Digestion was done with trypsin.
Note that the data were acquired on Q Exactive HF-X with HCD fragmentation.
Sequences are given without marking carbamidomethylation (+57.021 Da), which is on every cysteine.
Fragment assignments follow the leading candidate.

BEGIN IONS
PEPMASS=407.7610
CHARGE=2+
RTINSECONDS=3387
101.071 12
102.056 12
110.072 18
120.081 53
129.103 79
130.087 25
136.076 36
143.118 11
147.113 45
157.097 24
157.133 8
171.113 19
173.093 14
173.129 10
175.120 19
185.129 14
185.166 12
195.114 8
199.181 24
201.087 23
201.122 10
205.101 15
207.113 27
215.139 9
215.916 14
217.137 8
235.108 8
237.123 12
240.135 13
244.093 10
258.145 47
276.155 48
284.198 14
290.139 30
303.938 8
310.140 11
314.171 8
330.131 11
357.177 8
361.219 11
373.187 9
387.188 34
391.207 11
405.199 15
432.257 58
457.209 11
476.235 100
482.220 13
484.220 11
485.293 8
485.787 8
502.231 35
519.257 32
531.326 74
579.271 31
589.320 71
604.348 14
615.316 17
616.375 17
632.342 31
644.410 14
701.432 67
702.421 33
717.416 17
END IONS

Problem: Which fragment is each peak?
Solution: 531.326 (y5); 701.432 (y7); 432.257 (y4); 171.113 (b2); 175.120 (y1); 644.410 (y6); 284.198 (b3); 143.118 (a2)

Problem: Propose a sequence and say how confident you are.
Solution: IGLVGLSR
Confidence: 0.99
Could also be: -

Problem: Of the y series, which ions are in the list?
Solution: y1, y4, y5, y6 and y7.

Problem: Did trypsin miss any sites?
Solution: The peptide contains none.